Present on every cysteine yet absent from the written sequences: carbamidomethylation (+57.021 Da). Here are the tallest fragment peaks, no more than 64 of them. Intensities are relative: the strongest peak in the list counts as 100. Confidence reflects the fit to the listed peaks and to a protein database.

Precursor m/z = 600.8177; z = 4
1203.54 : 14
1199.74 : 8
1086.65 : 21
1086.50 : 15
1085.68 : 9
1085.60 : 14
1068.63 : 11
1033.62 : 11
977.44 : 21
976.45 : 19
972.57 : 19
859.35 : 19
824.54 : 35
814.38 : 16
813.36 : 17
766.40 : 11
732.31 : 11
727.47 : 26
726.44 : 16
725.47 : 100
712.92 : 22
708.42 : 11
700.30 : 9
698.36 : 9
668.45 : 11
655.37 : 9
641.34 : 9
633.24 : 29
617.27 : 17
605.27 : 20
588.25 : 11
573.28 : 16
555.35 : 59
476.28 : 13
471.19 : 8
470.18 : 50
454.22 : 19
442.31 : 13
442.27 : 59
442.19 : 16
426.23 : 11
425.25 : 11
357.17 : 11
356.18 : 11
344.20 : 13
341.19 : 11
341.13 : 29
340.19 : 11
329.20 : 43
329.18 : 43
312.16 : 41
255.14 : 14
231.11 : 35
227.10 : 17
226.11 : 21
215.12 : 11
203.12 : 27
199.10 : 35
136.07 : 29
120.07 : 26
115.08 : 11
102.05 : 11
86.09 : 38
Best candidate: VMIPQDEYPEINFVGLLIGPR, 90%
Monoisotopic mass: 2399.2559 Da; Error: -5.9 ppm; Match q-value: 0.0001; Protein: Splicing factor 1 (SF1, Q15637); Location: 140-160; Neutral mass: 2399.242 Da
Matched peaks: y3 (329.20), y5 (555.35), y6 (668.45), y7 (725.47), y8 (824.54), y13(2+) (712.92), y19(2+) (1085.60), b3 (344.20), b8 (976.45), y3-NH3 (312.16), y4-NH3 (425.25), y10-NH3 (1068.63), internal-PEI (340.19)

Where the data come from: The biological material was derived from Homo sapiens. Conditions of this sample: strain: 201B7 induced pluripotent stem cell line (passage 32); material: cell lysate tryptic digest. Digestion: trypsin. Data were collected on TripleTOF 5600.